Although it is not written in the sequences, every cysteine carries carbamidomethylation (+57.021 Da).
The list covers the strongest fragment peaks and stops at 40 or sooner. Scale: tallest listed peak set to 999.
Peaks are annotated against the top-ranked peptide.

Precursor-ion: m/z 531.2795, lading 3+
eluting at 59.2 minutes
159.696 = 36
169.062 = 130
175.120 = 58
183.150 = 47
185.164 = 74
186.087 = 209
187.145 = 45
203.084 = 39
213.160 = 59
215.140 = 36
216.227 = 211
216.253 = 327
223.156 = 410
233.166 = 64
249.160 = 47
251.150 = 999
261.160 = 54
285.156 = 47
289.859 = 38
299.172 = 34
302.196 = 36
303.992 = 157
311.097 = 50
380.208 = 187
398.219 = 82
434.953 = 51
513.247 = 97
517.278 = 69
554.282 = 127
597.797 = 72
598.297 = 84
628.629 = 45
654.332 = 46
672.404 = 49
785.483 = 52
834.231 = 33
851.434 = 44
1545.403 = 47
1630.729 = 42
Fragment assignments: 517.28 -> y4, 654.33 -> y5 +H, 554.28 -> y9²⁺, 597.80 -> y10²⁺ +S, 186.09 -> b2 +GQ, 285.16 -> b3 +V, 169.06 -> b2-NH3, 598.30 -> y10²⁺ iso1
Interpretation: GQVISPDQLHPSWK, probability 0.90
PTMs: none

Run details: Source species: Danio rerio. Conditions of this sample: material: photoreceptor outer segments (retina); genotype: bbs1 knockout; time: adult, 5 months; extract: sucrose gradient enriched outer segments. Cleavage enzyme: trypsin. Instrument: Q Exactive HF (fragmentation by HCD).